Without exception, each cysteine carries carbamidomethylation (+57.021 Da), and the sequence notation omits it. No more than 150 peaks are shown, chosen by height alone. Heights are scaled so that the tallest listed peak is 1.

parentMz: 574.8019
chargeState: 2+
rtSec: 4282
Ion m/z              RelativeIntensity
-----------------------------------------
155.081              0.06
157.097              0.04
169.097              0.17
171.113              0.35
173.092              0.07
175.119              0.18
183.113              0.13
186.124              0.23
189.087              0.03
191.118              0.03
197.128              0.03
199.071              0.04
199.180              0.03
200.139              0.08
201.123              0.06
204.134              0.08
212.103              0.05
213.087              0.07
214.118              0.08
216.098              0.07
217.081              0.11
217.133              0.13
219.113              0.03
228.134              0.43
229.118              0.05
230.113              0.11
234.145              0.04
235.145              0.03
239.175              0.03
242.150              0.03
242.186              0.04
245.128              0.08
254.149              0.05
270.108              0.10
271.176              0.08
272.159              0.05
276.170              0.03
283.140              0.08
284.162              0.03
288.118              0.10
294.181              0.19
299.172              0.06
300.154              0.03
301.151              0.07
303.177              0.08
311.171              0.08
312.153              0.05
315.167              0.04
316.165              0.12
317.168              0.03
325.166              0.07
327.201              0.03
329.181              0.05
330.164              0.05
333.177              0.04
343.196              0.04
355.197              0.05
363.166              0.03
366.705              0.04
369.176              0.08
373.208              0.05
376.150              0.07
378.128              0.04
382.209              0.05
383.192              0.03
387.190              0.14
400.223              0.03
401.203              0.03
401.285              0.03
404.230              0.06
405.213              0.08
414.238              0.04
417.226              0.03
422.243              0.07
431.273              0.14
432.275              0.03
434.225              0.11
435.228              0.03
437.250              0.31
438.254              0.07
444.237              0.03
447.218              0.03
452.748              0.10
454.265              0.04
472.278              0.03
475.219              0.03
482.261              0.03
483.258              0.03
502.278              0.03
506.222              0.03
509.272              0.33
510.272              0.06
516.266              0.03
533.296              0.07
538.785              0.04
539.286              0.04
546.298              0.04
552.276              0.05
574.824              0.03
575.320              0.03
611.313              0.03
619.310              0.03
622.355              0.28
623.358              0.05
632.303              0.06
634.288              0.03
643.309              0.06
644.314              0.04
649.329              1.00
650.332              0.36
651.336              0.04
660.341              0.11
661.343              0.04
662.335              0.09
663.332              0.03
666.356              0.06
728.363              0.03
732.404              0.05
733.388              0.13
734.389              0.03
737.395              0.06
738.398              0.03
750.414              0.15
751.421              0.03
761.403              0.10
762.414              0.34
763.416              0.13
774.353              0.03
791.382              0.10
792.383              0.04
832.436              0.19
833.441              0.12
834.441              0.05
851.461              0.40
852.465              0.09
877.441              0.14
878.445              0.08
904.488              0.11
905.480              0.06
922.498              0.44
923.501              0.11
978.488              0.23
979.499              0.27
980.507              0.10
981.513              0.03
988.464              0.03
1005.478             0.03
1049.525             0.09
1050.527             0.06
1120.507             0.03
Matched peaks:
m/z 175.119: y1 +R
m/z 437.250: y3 +YV
m/z 552.276: y4 +D
m/z 649.329: y5 +P
m/z 325.166: y5(2+)
m/z 762.414: y6 +I
m/z 877.441: y7 +D
m/z 978.488: y8 +T
m/z 1049.525: y9 +A
m/z 171.113: b2 +VA
m/z 272.159: b3 +T
m/z 387.190: b4 +D
m/z 632.303: y5-NH3
m/z 316.165: y5-H2O(2+)
m/z 516.266: y9-H2O(2+)
m/z 254.149: b3-H2O
m/z 369.176: b4-H2O
m/z 482.261: b5-H2O
m/z 270.108: internal-ATD-H2O
m/z 288.118: internal-ATD
m/z 312.153: internal-TDI-H2O
m/z 330.164: internal-TDI
m/z 376.150: internal-PDY
m/z 401.203: internal-ATDI
m/z 475.219: internal-PDYV
m/z 438.254: y3+i
m/z 650.332: y5+i
m/z 651.336: y5+2i
m/z 763.416: y6+i
m/z 878.445: y7+i
m/z 979.499: y8+i
m/z 980.507: y8+2i
m/z 981.513: y8+3i
m/z 1050.527: y9+i
Potential peptides:
- VATDIPDYVR | confident, 99%
Mods: none
Elemental formula: C51H81N13O17
Measured neutral mass: 1147.589 Da
Residues whose order the peaks leave open: Y8-V9

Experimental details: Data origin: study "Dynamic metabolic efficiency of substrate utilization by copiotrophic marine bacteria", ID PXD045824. The study covers Alteromonas macleodii and Ruegeria pomeroyi DSS-3. Recorded for this sample: strain: DSS-3; material: cells; medium: glucose + acetate. The digesting enzyme was trypsin. The data come from Orbitrap Fusion.